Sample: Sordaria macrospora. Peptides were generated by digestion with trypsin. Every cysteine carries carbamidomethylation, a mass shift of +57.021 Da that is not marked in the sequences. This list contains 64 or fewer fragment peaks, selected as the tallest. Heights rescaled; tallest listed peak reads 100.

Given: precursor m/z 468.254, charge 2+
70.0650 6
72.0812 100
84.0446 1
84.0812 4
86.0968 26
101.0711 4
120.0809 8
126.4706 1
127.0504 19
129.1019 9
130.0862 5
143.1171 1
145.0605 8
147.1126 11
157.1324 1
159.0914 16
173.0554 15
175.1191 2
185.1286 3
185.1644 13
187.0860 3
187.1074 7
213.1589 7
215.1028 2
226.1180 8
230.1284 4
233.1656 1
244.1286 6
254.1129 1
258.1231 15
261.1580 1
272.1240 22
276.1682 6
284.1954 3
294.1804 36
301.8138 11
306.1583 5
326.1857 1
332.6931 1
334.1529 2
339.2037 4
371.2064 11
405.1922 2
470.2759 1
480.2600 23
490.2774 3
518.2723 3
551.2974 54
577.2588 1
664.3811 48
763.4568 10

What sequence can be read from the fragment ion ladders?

Precursor record: m/z 468.254 | charge 2+ | neutral mass 934.493 Da.

Reading from the C-terminal end, the y series starts at water plus a proton (19.018):
y1 147.1126: +128.0948 = K
y2 294.1804: +147.0678 = F
y3 480.2600: +186.0796 = W
y4 551.2974: +71.0374 = A
y5 664.3811: +113.0837 = L/I
y6 763.4568: +99.0757 = V
Delta (MH+ - last y): 172.04 = a gap, perhaps D + G

b ions in order from the N-terminus, measured from a proton (1.007):
b2 173.0554: +172.0481 = a gap, perhaps D + G
b3 272.1240: +99.0686 = V

That gives [172.0481 Da]VLAWFK; these steps do not settle the rest. Each L may be isoleucine.

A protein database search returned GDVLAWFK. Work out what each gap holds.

The gap of 172.0481 is GD, calculated 172.048.
Its calculated mass is 934.491 Da, and the precursor gives 934.493.

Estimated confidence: 99%
Peaks accounted for: 72.0812 = imm. V, 551.2974 = y4, 664.3811 = y5, 294.1804 = y2, 86.0968 = imm. L/I, 480.2600 = y3, 272.1240 = b3, 159.0914 = imm. W, 258.1231 = internal-AW, 173.0554 = b2, 185.1644 = internal-VL-CO, 371.2064 = internal-LAW, 147.1126 = y1, 763.4568 = y6, 129.1019 = y1-H2O, 145.0605 = a2, 120.0809 = imm. F, 187.1074 = internal-DV-CO, 213.1589 = internal-VL, 276.1682 = y2-H2O, 244.1286 = a3, 306.1583 = internal-WF-CO, 130.0862 = y1-NH3, 84.0812 = imm. K-NH3, 230.1284 = internal-AW-CO, 185.1286 = internal-LA, 284.1954 = internal-VLA, 518.2723 = internal-LAWF, 405.1922 = internal-AWF, 334.1529 = internal-WF, 215.1028 = internal-DV, 332.6931 = y5++, 157.1324 = internal-LA-CO, 254.1129 = b3-H2O, 470.2759 = internal-VLAW